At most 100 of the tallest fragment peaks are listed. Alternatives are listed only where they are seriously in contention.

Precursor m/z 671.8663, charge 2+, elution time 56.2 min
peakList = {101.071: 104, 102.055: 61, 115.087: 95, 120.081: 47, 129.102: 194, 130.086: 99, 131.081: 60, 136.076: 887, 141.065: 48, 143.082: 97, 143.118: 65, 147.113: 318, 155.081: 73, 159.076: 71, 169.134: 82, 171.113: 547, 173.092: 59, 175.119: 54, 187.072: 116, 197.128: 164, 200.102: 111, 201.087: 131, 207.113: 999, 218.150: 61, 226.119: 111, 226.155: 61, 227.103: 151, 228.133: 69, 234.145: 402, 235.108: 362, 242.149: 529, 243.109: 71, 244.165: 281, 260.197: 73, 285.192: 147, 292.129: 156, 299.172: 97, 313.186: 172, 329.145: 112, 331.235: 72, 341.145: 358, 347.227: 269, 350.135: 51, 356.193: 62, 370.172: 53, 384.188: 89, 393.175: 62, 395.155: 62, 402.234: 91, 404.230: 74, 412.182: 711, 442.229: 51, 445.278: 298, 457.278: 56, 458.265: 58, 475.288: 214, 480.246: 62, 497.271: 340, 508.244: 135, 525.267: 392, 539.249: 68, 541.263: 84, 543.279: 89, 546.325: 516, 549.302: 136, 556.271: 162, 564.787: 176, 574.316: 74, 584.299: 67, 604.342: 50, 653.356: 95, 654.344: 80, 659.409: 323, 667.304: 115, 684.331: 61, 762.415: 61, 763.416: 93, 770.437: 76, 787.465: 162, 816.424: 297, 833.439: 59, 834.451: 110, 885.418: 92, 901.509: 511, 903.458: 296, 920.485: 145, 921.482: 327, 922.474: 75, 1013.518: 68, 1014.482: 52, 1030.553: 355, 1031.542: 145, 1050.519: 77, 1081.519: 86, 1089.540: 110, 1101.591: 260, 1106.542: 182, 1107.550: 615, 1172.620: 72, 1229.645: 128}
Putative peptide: LGAAENQIAQLSK [90%]
Elemental formula: C57H99N17O20
Theoretical neutral mass: 1341.7252 Da
Precursor mass error: -5.3 ppm
Bonds covered: 12 of 12
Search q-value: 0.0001
Source protein: Protein CHUP1, chloroplastic (AXG93_1593s1130, A0A176WMQ7)
Position in protein: 382-394
Taxon: Marchantia polymorpha
Observed mass: 1341.718 Da
Ions assigned: 147.113 y1 | 234.145 y2 | 347.227 y3 | 475.288 y4 | 546.325 y5 | 659.409 y6 | 787.465 y7 | 901.509 y8 | 1030.553 y9 | 1101.591 y10 | 1172.620 y11 | 1229.645 y12 | 171.113 b2 | 242.149 b3 | 313.186 b4 | 442.229 b5 | 556.271 b6 | 684.331 b7 | 129.102 y1-H2O | 130.086 y1-NH3 | 457.278 y4-H2O | 458.265 y4-NH3 | 770.437 y7-NH3 | 1013.518 y9-NH3 | 539.249 b6-NH3 | 667.304 b7-NH3 | 143.118 a2 | 285.192 a4 | 200.102 internal GAA | 329.145 internal GAAE | 356.193 internal NQI | 101.071 imm(Q) | 102.055 imm(E)

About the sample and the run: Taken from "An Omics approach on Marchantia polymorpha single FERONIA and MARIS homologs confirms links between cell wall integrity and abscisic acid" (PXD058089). This one is from Marchantia polymorpha. Sample details: run type: fraction series; material: thallus with rhizoids; pooled conditions: Tak-1, Tak-2, Mpfer-1, Mpmri-1; extract: strong cation exchange fractionation; fraction: SCX fraction 5. Peptides were generated by digestion with trypsin. Instrument: Q Exactive Plus (fragmentation by HCD).